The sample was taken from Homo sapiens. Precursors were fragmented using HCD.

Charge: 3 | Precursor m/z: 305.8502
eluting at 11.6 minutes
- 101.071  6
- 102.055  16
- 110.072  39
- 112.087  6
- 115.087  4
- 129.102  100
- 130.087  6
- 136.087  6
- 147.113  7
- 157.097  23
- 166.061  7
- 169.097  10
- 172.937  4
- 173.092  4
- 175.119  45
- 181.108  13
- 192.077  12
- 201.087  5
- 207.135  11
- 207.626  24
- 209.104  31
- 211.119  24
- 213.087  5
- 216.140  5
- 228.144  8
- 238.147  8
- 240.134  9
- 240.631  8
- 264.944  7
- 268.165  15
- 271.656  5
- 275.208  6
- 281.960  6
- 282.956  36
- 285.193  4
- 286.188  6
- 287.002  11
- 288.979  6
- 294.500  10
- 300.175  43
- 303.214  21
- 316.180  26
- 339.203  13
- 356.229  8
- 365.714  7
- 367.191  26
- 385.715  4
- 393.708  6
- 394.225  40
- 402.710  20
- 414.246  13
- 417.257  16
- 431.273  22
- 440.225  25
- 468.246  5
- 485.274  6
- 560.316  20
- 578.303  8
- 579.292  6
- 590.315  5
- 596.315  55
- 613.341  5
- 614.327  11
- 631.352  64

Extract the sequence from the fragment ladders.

With a charge of 3+, the precursor at m/z 305.8502 amounts to 914.529 Da as a neutral molecule.

Start at 19.018 (water plus a proton) and follow the y series from the C-terminus:
y1 175.119: +156.101 = R
y2 303.214: +128.095 = K
y3 431.273: +128.059 = Q
y4 560.316: +129.043 = E
y5 631.352: +71.036 = A
Whole peptide (MH+) minus the last y ion: 284.18 = a gap that fits K + R (order open)

b series, reading in from the N-terminus, initial value a proton (1.007):
b ion 285.193: +284.186 = a gap that fits K + R (order open)
b ion 356.229: +71.036 = A
b ion 485.274: +129.045 = E
Step from the final b ion to the whole peptide (MH+ - H2O): 412.25 = residues not identified by this step

Result: [gap 284.186]AEQKR, incomplete where a mass is shown.

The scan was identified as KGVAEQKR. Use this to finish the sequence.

The gap of 284.186 is KGV, calculated 284.185.
Whole peptide: calculated 914.530 Da, measured 914.529.

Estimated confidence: 99%
Annotated peaks:
101.071: imm Q
102.055: imm E
112.087: imm R-NH3
129.102: GV-CO internal
157.097: GV internal
169.097: b2-NH3
173.092: AE-CO internal
175.119: y1
201.087: AE internal
207.626: y3-NH3(2+)
216.140: y3(2+)
268.165: b3-NH3
271.656: y4-H2O(2+)
285.193: b3
286.188: y2-NH3
300.175: precursor-NH3(3+)
303.214: y2
316.180: y5(2+)
339.203: b4-NH3
356.229: b4
365.714: y6(2+)
385.715: y7-NH3(2+)
394.225: y7(2+)
414.246: y3-NH3
431.273: y3
468.246: b5-NH3
485.274: b5
560.316: y4
614.327: y5-NH3
631.352: y5